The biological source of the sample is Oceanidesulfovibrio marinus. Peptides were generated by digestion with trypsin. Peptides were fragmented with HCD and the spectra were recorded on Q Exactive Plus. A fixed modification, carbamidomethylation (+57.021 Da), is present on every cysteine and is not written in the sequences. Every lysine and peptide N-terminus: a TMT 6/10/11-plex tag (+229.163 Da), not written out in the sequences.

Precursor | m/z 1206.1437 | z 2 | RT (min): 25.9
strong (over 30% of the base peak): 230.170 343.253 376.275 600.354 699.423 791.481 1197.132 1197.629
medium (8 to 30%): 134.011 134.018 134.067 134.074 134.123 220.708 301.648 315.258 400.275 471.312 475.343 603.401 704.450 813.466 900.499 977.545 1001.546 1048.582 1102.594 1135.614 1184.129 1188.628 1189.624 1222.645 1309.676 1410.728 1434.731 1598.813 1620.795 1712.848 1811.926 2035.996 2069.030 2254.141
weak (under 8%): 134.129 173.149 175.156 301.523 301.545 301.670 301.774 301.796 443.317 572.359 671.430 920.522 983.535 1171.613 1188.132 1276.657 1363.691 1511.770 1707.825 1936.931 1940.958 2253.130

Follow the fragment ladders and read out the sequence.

Precursor neutral mass is 2410.273 Da (m/z 1206.1437, charge state 2+).

y-ion ladder, read starting at the C-terminus, from H2O plus a proton (19.018):
y1 376.275: +357.257 = K(+229.16)
y2 475.343: +99.068 = V
y3 603.401: +128.058 = Q
y4 704.450: +101.049 = T
y5 791.481: +87.031 = S
y6 920.522: +129.041 = E
y7 977.545: +57.023 = G
y8 1048.582: +71.037 = A
y9 1135.614: +87.032 = S
y10 1222.645: +87.031 = S
y11 1309.676: +87.031 = S
y12 1410.728: +101.052 = T
y13 1511.770: +101.042 = T
y14 1598.813: +87.043 = S
y15 1712.848: +114.035 = N
y16 1811.926: +99.078 = V
y17 1940.958: +129.032 = E
y 2069.030: +128.072 = a gap, perhaps Q, or A + G
Remainder from the last y ion to MH+: 342.25 = L/I with the terminal +229.16

b ladder (N-terminus first), start = proton (1.007):
b1 343.253: +342.246 = L/I with the terminal +229.16
b2 400.275: +57.022 = G
b3 471.312: +71.037 = A
b4 600.354: +129.042 = E
b5 699.423: +99.069 = V
b6 813.466: +114.043 = N
b7 900.499: +87.033 = S
b8 1001.546: +101.047 = T
b9 1102.594: +101.048 = T
b10 1189.624: +87.030 = S
b11 1276.657: +87.033 = S
b12 1363.691: +87.034 = S
b13 1434.731: +71.040 = A
b 1620.795: +186.064 = a gap, perhaps W, or A + D, or E + G
b 1707.825: +87.030 = S
b 1936.931: +229.106 = a gap, perhaps Q + T
b 2035.996: +99.065 = V
The gap from the last b ion to the whole peptide (MH+, less water) is 357.27, which corresponds to K(+229.16)

This spectrum was matched to LGAEVNSTTSSSAGESTQVK, which has a computed mass of 2410.259 Da. The mass differences alone cannot distinguish L from I.

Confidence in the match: high, 99%
Ions assigned: whole tag (230.170), a1 (315.258), b1 (343.253), y1 (376.275), b2 (400.275), a3 (443.317), b3 (471.312), y2 (475.343), a4 (572.359), b4 (600.354), y3 (603.401), a5 (671.430), b5 (699.423), y4 (704.450), y5 (791.481), b6 (813.466), b7 (900.499), y6 (920.522), y7 (977.545), b8-H2O (983.535), b8 (1001.546), y8 (1048.582), b9 (1102.594), y9 (1135.614), b10-H2O (1171.613), b10 (1189.624), prec-H2O²⁺ (1197.132), prec-NH3²⁺ (1197.629), y10 (1222.645), b11 (1276.657), y11 (1309.676), b12 (1363.691), y12 (1410.728), b13 (1434.731), y13 (1511.770), y14 (1598.813), b15 (1620.795), b16 (1707.825), y15 (1712.848), y16 (1811.926), b18 (1936.931), y17 (1940.958), b19 (2035.996), y19 (2069.030)